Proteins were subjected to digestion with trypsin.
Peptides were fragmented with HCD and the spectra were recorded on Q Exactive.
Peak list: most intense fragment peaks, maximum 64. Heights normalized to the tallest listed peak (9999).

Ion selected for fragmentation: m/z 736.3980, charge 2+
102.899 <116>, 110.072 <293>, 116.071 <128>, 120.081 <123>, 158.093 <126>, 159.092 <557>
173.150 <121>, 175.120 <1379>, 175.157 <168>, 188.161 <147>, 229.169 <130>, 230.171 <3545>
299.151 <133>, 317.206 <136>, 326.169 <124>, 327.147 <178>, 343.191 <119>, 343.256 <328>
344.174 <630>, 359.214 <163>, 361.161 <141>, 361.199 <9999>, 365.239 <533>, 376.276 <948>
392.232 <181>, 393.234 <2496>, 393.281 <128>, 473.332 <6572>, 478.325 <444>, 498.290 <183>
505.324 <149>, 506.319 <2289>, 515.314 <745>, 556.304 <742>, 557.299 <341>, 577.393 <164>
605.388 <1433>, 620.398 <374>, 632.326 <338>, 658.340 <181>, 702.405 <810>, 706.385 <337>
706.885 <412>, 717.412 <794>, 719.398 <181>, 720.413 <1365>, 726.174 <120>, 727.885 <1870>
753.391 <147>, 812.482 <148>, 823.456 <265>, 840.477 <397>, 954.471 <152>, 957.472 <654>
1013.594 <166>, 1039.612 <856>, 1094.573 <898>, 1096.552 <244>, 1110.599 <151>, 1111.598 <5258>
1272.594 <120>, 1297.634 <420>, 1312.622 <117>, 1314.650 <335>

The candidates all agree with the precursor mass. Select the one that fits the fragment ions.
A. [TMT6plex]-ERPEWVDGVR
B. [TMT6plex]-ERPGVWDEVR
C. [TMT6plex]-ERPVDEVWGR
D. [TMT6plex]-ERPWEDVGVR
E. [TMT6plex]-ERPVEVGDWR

Answer: E

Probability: 0.95
Marked peaks: y1-NH3+ at 158.093, immonium W at 159.092, y1+ at 175.120, whole tag at 230.171, internal PVE at 326.169, y2-H2O+ at 343.191, y2-NH3+ at 344.174, b1+ at 359.214, y2+ at 361.199, b2-NH3+ at 498.290, b2+ at 515.314, b8++ at 556.304, y9++ at 557.299, y5+ at 632.326, precursor-NH3++ at 727.885, a5+ at 812.482, b5-NH3+ at 823.456, b5+ at 840.477, y8+ at 957.472, b8-NH3+ at 1094.573, y9-NH3+ at 1096.552, b8+ at 1111.598